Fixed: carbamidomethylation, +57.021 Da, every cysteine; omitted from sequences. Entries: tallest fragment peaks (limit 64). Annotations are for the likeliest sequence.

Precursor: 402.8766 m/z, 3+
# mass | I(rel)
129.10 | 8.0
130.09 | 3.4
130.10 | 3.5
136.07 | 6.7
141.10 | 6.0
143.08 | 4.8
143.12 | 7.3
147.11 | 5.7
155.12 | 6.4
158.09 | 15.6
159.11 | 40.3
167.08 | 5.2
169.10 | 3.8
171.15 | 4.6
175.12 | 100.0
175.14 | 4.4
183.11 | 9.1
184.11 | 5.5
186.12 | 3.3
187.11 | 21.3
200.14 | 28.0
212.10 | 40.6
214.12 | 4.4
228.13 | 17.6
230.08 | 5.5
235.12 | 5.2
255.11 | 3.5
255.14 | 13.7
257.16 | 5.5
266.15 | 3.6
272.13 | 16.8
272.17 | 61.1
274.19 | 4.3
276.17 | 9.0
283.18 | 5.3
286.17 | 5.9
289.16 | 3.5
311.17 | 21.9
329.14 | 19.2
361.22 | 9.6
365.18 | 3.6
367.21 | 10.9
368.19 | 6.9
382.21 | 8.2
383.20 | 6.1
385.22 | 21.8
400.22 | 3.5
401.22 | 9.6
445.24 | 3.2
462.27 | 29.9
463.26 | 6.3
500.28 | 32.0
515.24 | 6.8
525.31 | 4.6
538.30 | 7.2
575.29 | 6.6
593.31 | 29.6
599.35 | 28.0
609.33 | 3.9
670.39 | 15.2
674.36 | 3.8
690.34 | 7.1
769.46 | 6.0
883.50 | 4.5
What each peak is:
* 158.09 = y1-NH3
* 159.11 = a2
* 169.10 = b2-H2O
* 175.12 = y1
* 187.11 = b2
* 257.16 = y2-NH3
* 274.19 = y2
* 286.17 = b3
* 329.14 = VND internal
* 361.22 = y3
* 382.21 = b4-H2O
* 383.20 = b4-NH3
* 400.22 = b4
* 445.24 = y4-NH3
* 462.27 = y4
* 515.24 = b5
* 575.29 = y5-H2O
* 593.31 = y5
* 674.36 = y6-H2O
Match: SVVNDVMTSVR
Probability correct: 99%
Also possible: none close
Elemental formula: C49H87N15O18S; Explained intensity: 40%; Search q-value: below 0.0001; Protein match: ABC-type transporter, auxilary periplasmic component involved in toluene tolerance (ttg2D, Q1LI99); Protein positions: 36-46; Organism: Cupriavidus metallidurans

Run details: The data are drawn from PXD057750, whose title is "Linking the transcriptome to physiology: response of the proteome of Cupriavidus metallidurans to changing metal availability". Organism: Cupriavidus metallidurans CH34. The sample: medium: Tris-buffered mineral salt medium with sodium gluconate. Digest: trypsin. Spectra were recorded on Orbitrap Exploris 480 using HCD fragmentation.